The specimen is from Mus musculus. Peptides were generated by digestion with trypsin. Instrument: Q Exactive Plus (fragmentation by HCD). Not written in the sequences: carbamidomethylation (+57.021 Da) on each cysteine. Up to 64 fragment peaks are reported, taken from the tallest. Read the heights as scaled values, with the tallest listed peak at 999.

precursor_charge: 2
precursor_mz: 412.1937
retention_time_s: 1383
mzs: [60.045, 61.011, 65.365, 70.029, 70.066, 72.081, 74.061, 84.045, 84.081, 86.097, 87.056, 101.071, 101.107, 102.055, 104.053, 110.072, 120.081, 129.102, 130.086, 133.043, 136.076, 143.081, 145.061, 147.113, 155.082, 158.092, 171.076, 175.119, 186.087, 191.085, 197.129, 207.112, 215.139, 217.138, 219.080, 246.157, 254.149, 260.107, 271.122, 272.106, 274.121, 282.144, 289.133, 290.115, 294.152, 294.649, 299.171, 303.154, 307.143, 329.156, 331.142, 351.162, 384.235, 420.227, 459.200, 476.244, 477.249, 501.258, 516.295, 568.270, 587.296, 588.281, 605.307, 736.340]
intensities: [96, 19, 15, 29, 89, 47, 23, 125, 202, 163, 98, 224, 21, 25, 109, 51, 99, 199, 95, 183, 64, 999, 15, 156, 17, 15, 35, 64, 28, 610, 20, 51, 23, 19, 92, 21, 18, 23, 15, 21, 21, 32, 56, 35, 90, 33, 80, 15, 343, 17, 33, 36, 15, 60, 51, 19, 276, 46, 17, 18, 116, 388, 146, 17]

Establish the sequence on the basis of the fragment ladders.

For precursor m/z 412.1937 and charge 2+: neutral mass 822.373 Da.

y ladder from the C-terminus, baseline water + proton = 19.018:
y1 147.113: +128.095 = K
y2 307.143: +160.030 = C(+57.02)
y3 420.227: +113.084 = L/I
y4 477.249: +57.022 = G
y5 605.307: +128.058 = Q
Going from the last y ion to the whole peptide (MH+): 218.07 = a gap, perhaps A + M(+15.99), or M + S

That gives (218.07 Da)QGLCK; these steps do not settle the rest. L is written for L/I.

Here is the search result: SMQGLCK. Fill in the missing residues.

218.07 Da is SM, whose residues add up to 218.073.
Whole peptide: calculated 822.373 Da, measured 822.373.

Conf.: confident, 99%
Peak assignments: 191.085: a2, 588.281: y5-NH3, 307.143: y2, 477.249: y4, 101.071: immonium Q, 84.081: immonium K-NH3, 129.102: y1-H2O, 133.043: immonium C(cam), 86.097: immonium L/I, 147.113: y1, 605.307: y5, 84.045: immonium Q-NH3, 104.053: immonium M, 60.045: a1, 130.086: y1-NH3, 219.080: b2, 299.171: int QGL, 420.227: y3, 289.133: y2-H2O, 459.200: int QGLC, 290.115: y2-NH3, 331.142: int GLC, 186.087: int QG, 260.107: int MQ, 101.107: immonium K, 274.121: int LC, 303.154: y5^2, 158.092: int QG-CO